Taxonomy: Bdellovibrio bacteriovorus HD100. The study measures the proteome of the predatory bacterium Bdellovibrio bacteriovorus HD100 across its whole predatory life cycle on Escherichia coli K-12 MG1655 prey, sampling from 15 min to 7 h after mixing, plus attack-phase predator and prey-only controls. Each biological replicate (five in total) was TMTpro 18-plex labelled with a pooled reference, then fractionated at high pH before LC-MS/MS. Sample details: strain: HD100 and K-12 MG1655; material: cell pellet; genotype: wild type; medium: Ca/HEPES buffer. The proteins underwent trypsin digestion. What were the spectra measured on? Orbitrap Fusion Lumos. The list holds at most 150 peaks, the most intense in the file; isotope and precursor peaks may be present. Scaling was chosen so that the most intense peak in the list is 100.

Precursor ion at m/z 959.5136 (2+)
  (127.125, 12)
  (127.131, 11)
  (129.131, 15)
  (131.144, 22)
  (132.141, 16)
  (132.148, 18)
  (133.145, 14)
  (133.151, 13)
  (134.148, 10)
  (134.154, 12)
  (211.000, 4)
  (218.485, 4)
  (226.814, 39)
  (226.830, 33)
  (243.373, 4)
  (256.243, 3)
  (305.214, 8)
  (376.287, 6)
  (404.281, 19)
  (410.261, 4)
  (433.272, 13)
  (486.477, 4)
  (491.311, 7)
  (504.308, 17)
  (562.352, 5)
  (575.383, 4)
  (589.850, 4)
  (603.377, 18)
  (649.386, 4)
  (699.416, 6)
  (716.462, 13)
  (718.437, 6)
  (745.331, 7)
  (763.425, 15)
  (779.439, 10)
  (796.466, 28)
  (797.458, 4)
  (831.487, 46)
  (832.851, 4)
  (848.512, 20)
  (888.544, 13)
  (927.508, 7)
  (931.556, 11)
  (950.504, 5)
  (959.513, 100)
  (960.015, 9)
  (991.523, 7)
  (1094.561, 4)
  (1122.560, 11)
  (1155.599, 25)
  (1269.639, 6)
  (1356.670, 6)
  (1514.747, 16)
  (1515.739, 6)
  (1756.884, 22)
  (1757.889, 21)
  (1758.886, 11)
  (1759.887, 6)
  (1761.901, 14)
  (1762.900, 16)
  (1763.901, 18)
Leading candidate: (+304.21)-VSASNPMMPPSIGAVR (99%)
Mods: a TMTpro tag on the N-terminus | Elemental formula: C76[13C]7H141N21[15N]2O24S2 | Calculated monoisotopic mass: 1917.0137 Da | Precursor error: -0.5 ppm | Intensity explained: 54% | Source protein: Type II secretion system protein GspN (Bd1583, Q6MMP3) | Position in protein: 306-321 | Observed mass: 1917.013 Da
Fragment matches:
reporter ion 127.13
reporter ion 127.13
reporter ion 129.13
reporter ion 131.14
reporter ion 132.14
reporter ion 132.15
reporter ion 133.15
reporter ion 133.15
reporter ion 134.15
reporter ion 134.15
intact tag 305.21
a1 376.29
b1 404.28
b2 491.31
b3 562.35
b4 649.39
y7 699.42
b5 763.43
y8-NH3 779.44
y8 796.47
y9 927.51
parent-H2O²⁺ 950.50
parent²⁺ 959.51
parent²⁺ 13C 960.02
b7 991.52
a8 1094.56
b8 1122.56
y11 1155.60
y12 1269.64
y13 1356.67
y15 1514.75
y15 13C 1515.74